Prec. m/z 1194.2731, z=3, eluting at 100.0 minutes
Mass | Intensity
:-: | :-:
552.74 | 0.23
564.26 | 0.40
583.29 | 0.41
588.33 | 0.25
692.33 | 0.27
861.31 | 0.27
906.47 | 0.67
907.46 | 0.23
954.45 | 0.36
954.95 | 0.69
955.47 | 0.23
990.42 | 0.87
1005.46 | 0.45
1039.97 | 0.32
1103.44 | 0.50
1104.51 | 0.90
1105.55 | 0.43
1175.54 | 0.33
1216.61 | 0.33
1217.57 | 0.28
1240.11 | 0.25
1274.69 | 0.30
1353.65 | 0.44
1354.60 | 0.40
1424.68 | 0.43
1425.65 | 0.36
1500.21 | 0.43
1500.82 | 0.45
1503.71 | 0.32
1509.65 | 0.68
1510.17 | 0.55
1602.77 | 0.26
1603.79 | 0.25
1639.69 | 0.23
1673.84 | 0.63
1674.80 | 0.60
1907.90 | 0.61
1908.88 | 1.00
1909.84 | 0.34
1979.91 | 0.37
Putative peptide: [TMTpro]-SGDGAVDVVAVNDVAPTATLAHLLEYDSTYGR
Reliability: 0.99
Bond coverage: 17 of 31
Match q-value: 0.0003
Source protein: NAD-dependent glyceraldehyde-3-phosphate dehydrogenase (KY5_7208, A0A291QL37)
Position in protein: 25-56
Organism: Streptomyces formicae
Annotation:
mz,ion
1104.51,b9
990.42,y8
954.95,y17(2+)
1509.65,y29(2+)
906.47,b7
1673.84,b15
1907.90,y17
1674.80,b15+i
1103.44,y9
1005.46,b8
1353.65,y11
1500.21,b27(2+)
1105.55,b9+i
1424.68,y12
583.29,y5
564.26,b3
1354.60,y11+i
1425.65,y12+i
1216.61,y10
1175.54,b10
1039.97,y19(2+)
1503.71,b13
1274.69,b11
1217.57,y10+i
861.31,y7
692.33,b5
1602.77,b14
588.33,b10(2+)
1240.11,b23(2+)
1603.79,b14+i
907.46,b7+i
552.74,b9(2+) or y9(2+)

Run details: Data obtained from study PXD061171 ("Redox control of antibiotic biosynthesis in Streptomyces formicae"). Biological source: Streptomyces formicae. Conditions of this sample: material: whole-cell biomass; medium: SFM agar; time: 5 days growth. Enzyme used for proteolysis: trypsin. MS2 spectra: CID, acquired on Orbitrap Eclipse. Fragment tolerance: 0.5 m/z.